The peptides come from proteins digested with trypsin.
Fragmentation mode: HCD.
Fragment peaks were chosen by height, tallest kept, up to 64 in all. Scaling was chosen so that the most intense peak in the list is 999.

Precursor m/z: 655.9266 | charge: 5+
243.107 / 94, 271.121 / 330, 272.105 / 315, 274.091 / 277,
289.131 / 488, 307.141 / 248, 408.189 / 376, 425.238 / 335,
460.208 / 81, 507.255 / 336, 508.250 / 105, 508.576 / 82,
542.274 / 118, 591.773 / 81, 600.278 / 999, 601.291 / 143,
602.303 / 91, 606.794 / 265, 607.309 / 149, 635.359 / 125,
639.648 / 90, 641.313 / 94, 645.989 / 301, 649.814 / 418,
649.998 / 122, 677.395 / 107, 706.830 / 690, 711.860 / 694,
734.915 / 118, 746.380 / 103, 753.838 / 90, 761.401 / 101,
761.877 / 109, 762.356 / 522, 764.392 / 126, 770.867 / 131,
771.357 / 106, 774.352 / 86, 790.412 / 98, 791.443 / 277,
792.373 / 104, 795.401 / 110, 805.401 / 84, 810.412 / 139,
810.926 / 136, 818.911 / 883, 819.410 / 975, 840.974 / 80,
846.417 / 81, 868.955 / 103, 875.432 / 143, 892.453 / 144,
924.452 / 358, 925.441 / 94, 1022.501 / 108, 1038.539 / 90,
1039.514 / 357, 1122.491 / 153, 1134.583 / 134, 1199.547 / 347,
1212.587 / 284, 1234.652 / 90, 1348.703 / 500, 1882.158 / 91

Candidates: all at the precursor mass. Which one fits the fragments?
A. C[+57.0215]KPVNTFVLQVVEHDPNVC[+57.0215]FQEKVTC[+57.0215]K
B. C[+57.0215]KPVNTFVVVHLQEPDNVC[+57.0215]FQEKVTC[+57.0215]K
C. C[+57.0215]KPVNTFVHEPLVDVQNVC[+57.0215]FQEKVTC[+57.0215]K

C, namely C[+57.0215]KPVNTFVHEPLVDVQNVC[+57.0215]FQEKVTC[+57.0215]K. b and y ions that find a matching peak: 15 for A, 15 for B and 22 for C.

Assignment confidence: firm, 99%
Peak assignments: 243.107 int. QN, 271.121 b2-H2O, 272.105 b2-NH3, 289.131 b2, 307.141 y2, 408.189 y3, 425.238 int. PLVD, 507.255 y4, 542.274 b9 2+, 591.773 y9-NH3 2+, 600.278 y9 2+, 606.794 b10 2+, 635.359 y5, 641.313 y10-NH3 2+, 649.814 y10 2+, 706.830 y11 2+, 711.860 b12 2+, 746.380 b19 3+, 761.401 b13 2+, 762.356 y12-NH3 2+, 764.392 y6, 770.867 y12 2+, 795.401 b20 3+, 810.412 y20 3+, 818.911 b14 2+, 819.410 b14 2+ isotope, 875.432 y7-NH3, 892.453 y7, 1022.501 y8-NH3, 1039.514 y8, 1199.547 y9, 1212.587 b10